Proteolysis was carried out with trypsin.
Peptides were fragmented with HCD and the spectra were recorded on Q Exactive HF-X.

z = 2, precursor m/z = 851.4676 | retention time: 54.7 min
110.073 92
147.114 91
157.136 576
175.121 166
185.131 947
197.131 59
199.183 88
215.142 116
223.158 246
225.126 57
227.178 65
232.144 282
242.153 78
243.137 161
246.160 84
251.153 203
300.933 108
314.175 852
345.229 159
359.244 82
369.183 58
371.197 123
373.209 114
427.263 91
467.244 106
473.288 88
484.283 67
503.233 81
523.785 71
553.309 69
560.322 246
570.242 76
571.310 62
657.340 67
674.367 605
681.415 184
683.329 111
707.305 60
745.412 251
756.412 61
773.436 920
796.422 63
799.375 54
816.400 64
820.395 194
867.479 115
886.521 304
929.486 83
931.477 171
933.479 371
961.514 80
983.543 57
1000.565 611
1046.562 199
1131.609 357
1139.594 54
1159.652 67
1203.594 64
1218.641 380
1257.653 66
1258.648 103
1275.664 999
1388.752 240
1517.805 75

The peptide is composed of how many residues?
Peptide length = 16 residues.

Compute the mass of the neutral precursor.
Result 1700.921 Da; calc: (m/z − 1.00728) × 2.

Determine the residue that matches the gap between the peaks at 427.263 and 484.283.
Peak-to-peak difference 57.020; matches glycine (G), residue mass 57.021.

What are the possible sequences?
1. ALELGSMNIVNSQLGR, probable

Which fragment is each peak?
- 157.14: a2
- 175.12: y1
- 185.13: b2
- 215.14: internal LE-CO
- 225.13: internal LE-H2O
- 232.14: y2
- 242.15: internal QL
- 243.14: internal LE
- 314.18: b3
- 345.23: y3
- 427.26: b4
- 473.29: y4
- 484.28: b5
- 553.31: b6-H2O
- 560.32: y5
- 571.31: b6
- 657.34: y6-NH3
- 674.37: y6
- 756.41: y7-NH3
- 773.44: y7
- 799.38: b8-NH3
- 816.40: b8
- 886.52: y8
- 929.49: b9
- 983.54: y9-NH3
- 1000.57: y9
- 1131.61: y10
- 1218.64: y11
- 1257.65: y12-H2O
- 1275.66: y12
- 1388.75: y13
- 1517.81: y14

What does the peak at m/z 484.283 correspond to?
m/z: 484.283 | Ion: b5 | Description: the first 5 residues (ALELG), charge 1+